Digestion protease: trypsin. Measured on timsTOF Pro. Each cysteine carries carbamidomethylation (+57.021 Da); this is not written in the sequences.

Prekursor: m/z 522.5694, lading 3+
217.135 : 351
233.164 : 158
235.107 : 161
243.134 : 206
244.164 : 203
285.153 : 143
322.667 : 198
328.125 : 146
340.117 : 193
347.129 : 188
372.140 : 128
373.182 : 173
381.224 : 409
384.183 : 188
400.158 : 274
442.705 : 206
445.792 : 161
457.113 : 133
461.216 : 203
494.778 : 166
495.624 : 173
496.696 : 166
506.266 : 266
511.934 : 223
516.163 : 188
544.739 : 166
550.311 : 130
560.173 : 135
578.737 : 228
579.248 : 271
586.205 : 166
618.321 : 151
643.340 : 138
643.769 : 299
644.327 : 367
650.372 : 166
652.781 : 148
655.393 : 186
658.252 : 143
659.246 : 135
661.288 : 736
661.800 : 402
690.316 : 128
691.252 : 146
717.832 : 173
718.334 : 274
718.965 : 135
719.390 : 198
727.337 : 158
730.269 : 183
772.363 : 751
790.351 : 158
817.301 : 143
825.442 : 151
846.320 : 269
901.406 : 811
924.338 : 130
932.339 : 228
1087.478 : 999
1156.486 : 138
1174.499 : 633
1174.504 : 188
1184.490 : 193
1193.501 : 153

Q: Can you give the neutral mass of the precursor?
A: The m/z less the proton mass (1.00728), all multiplied by 3, is 1564.686 Da.

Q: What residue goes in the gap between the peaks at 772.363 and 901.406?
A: A residue mass of 129.043, that of glutamate (E), matches the observed gap of 129.043.

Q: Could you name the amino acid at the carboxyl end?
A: Lysine, K.

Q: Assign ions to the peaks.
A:
y2 +PK 244.164
y3 +H 381.224
y6 +EDF 772.363
y7 +E 901.406
y9 +GE 1087.478
y10 +S 1174.499
y11++ +F 661.288
y12++ +L 717.832
y10-H2O 1156.486
y11-NH3++ 652.781
a2 217.135
y12++ 13C 718.334

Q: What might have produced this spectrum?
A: MLFSGEEEDFHPK
Confidence: very high, 99%

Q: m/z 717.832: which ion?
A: At m/z 717.832: y12++, corresponding to the last 12 residues (LFSGEEEDFHPK), charge 2+.